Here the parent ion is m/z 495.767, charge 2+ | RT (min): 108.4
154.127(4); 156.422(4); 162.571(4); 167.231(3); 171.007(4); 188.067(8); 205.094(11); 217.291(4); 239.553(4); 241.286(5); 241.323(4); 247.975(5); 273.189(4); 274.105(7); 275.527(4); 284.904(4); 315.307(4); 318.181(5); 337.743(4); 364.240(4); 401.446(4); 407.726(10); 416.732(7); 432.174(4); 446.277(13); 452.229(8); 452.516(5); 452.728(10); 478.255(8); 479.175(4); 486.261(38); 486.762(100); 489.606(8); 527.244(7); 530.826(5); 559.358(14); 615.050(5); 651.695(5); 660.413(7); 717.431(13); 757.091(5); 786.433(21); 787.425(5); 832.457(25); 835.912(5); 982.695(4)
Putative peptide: SADGTIKLW
Assignment confidence: probable, 95%
Modifications: none; Theoretical neutral mass: 989.5182 Da; Cleavages seen: 7 of 8
Assigned peaks: 205.094 y1; 318.181 y2; 446.277 y3; 559.358 y4; 660.413 y5; 717.431 y6; 832.457 y7; 416.732 y7++; 274.105 b3; 432.174 b5; 786.433 b8; 407.726 y7-H2O++; 527.244 b6-H2O; 486.762 precursor-H2O++

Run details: Origin (species): Homo sapiens. Recorded for this sample: material: peripheral blood mononuclear cells; clinical group: acute myeloid leukemia; extract: HLA-bound peptides (immunoprecipitation). These are peptides measured without any protease digest. Fragmentation: CID.